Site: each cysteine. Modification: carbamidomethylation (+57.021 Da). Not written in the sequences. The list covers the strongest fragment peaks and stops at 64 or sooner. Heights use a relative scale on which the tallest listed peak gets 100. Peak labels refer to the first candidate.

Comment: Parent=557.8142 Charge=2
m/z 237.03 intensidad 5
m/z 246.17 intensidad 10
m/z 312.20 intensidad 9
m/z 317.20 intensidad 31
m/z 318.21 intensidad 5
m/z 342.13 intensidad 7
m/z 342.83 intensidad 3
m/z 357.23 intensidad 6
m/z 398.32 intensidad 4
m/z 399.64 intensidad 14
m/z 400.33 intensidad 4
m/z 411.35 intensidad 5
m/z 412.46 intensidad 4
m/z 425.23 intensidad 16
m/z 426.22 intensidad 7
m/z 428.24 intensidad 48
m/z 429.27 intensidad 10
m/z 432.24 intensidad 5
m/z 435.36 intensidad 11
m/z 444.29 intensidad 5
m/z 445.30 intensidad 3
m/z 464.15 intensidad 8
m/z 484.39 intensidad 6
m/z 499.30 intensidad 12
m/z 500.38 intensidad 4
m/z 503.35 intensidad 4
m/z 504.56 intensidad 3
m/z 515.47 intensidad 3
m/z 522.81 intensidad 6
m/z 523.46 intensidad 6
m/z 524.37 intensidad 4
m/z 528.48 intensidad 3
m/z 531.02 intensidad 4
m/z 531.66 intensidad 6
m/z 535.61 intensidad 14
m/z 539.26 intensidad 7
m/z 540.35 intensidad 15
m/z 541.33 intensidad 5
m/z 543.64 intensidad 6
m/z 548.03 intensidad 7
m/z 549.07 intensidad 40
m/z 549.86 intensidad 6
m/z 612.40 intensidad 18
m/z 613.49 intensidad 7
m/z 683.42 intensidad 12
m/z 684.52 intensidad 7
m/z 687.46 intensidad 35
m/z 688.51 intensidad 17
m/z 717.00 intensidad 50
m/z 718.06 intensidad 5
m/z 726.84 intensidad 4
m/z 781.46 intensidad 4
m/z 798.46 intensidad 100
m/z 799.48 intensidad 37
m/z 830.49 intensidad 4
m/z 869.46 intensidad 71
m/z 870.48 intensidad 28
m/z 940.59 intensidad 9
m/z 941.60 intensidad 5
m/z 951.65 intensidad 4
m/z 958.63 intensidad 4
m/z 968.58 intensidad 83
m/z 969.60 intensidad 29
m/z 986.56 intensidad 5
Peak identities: y2 246.17, y3 317.20, a4 400.33, b4-NH3 411.35, b4 428.24, b4 isotope 429.27, y4 432.24, b9^2 435.36, b5 499.30, b5 isotope 500.38, y5 503.35, prec-H2O^2 549.07, b6 612.40, b6 isotope 613.49, b7 683.42, b7 isotope 684.52, y7 687.46, y7 isotope 688.51, b8-NH3 781.46, b8 798.46, b8 isotope 799.48, b9 869.46, b9 isotope 870.48, y10-H2O or a10 940.59, y10 958.63, b10 968.58, b10 isotope 969.60
Leading candidate: RGVDALADAVK
Conf.: very strong
Mods: none
Calculated monoisotopic mass: 1113.6142 Da
Precursor mass error: -0.3 ppm
Intensity explained: 70%
Cleavages seen: 8 of 10
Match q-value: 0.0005
Taxon: Bacillus subtilis
Order taken from the database: G2-D4

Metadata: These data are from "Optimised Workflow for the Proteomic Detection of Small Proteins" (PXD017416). The specimen is from Bacillus subtilis subsp. subtilis str. 168. Recorded for this sample: strain: 168 trp+; material: cells (intracellular proteins); extract: Lys-C digest; method: LTQ Orbitrap Elite, CID. Precursor fragmentation: CID. Low-resolution MS/MS; allow 0.5 m/z on fragment masses.